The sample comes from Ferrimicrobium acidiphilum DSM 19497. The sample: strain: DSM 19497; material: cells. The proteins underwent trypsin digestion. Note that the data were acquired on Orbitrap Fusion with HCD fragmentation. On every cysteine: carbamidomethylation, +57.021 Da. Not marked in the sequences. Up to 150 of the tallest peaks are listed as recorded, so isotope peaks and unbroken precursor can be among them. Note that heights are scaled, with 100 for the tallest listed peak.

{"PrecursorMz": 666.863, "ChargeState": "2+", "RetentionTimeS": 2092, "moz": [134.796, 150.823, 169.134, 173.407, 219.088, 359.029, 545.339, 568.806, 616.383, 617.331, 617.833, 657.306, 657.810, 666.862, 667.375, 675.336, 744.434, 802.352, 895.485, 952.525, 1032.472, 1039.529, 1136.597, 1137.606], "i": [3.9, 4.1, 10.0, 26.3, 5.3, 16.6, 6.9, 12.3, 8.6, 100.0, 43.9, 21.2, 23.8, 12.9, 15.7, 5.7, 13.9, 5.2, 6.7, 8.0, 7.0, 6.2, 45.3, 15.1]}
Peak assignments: 895.49 y8, 952.53 y9, 1039.53 y10, 1136.60 y11, 568.81 y11^2, 617.33 y12^2, 169.13 a2, 666.86 p^2, 617.83 y12^2 M+1, 1137.61 y11 M+1
Shortlist:
* VPPSGHVAGVWAR, fairly confident
PTMs: none; Calculated mass: 1331.7099 Da; Explained intensity: 61%; Backbone bonds with an ion: 5 of 12; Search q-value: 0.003; From protein: Phage tail sheath protein (FEAC_28460, A0A0D8FR14); Measured neutral mass: 1331.711 Da; Termini: one end was not made by the enzyme